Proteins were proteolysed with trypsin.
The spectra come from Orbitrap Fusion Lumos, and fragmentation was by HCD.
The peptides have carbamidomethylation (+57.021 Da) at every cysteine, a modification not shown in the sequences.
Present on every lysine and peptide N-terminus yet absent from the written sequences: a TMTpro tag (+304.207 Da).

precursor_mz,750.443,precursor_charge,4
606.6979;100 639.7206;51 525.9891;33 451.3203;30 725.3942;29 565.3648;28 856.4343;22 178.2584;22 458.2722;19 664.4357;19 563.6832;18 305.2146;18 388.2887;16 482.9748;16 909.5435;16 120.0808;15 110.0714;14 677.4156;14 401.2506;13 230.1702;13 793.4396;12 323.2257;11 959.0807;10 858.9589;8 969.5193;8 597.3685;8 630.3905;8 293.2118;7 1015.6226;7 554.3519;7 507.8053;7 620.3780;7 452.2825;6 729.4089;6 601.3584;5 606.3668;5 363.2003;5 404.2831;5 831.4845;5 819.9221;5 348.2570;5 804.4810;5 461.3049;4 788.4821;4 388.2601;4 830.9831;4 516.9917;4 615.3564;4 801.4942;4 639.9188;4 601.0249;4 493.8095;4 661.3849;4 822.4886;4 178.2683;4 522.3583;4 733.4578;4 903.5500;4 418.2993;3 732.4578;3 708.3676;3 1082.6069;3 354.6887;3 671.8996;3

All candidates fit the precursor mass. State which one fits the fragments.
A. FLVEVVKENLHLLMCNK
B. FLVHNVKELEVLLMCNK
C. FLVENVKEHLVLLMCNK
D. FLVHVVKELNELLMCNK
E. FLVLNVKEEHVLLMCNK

The answer is FLVHNVKELEVLLMCNK, option B.

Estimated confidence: 99%
What each peak is:
  451.32 y(1) +K
  725.39 y(3) +CN
  363.20 y(3)(2+)
  856.43 y(4) +M
  969.52 y(5) +L
  1082.61 y(6) +L
  452.28 b(1) +F
  565.36 b(2) +L
  664.44 b(3) +V
  801.49 b(4) +H
  401.25 b(4)(2+)
  458.27 b(5)(2+) +N
  507.81 b(6)(2+) +V
  482.97 b(7)(3+) +K
  788.48 b(8)(2+) +E
  525.99 b(8)(3+)
  563.68 b(9)(3+) +L
  909.54 b(10)(2+) +E
  606.70 b(10)(3+)
  959.08 b(11)(2+) +V
  639.72 b(11)(3+)
  1015.62 b(12)(2+) +L
  677.42 b(12)(3+)
  708.37 y(3)-17
  354.69 y(3)-17(2+)
  804.48 int. KELE
  110.07 H immonium
  120.08 F immonium
  305.21 cleaved tag